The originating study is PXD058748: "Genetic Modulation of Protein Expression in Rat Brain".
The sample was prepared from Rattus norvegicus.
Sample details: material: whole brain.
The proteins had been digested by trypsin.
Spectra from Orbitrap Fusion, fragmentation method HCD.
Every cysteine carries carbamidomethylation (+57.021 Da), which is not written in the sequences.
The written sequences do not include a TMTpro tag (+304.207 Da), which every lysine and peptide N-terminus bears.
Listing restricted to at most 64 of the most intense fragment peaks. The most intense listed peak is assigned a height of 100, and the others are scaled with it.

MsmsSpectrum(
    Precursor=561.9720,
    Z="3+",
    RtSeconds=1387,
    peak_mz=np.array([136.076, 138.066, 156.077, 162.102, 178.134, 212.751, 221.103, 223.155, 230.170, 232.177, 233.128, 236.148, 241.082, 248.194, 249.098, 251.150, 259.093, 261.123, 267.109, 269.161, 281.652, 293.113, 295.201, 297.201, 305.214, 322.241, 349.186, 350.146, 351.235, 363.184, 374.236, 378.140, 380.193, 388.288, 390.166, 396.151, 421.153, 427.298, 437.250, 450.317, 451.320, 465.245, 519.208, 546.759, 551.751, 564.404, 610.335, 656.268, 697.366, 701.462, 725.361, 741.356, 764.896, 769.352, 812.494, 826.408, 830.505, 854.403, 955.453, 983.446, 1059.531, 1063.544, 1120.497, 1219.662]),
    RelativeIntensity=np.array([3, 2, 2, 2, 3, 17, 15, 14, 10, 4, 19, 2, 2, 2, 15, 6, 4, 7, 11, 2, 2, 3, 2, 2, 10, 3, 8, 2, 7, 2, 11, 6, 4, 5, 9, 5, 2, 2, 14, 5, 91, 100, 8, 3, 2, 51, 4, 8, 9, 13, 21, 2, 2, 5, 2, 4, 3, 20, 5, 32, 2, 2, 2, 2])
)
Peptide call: CPYEEHIK (99%)
Elemental formula: C63[13C]14H120N14[15N]4O21S
Theoretical neutral mass: 1682.8947 Da
Precursor error: -0.3 ppm
Explained intensity: 81%
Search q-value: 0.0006
Protein: Albumin (Alb, P02770)
Position in protein: 58-65
Organism: Rattus norvegicus
Order not shown by the fragments: P2-Y3
Ions assigned: {"imm Y": 136.076, "int. HI-CO": 223.155, "int. PY-CO": 233.128, "int. EE-H2O": 241.082, "int. EH-H2O": 249.098, "int. HI": 251.150, "int. EE": 259.093, "int. PY": 261.123, "int. EH": 267.109, "int. YE": 293.113, "intact tag": 305.214, "y(3)^2": 351.235, "int. EEH-H2O": 378.140, "int. EHI": 380.193, "int. PYE": 390.166, "int. EEH": 396.151, "a(1)": 437.250, "y(1)": 451.320, "b(1)": 465.245, "int. PYEE": 519.208, "b(6)-H2O^2": 551.751, "y(2)": 564.404, "y(7)^2": 610.335, "int. PYEEH": 656.268, "a(3)": 697.366, "y(3)": 701.462, "b(3)": 725.361, "int. PYEEHI": 769.352, "y(4)-H2O": 812.494, "a(4)": 826.408, "y(4)": 830.505, "b(4)": 854.403, "a(5)": 955.453, "b(5)": 983.446, "b(6)": 1120.497, "y(7)": 1219.662}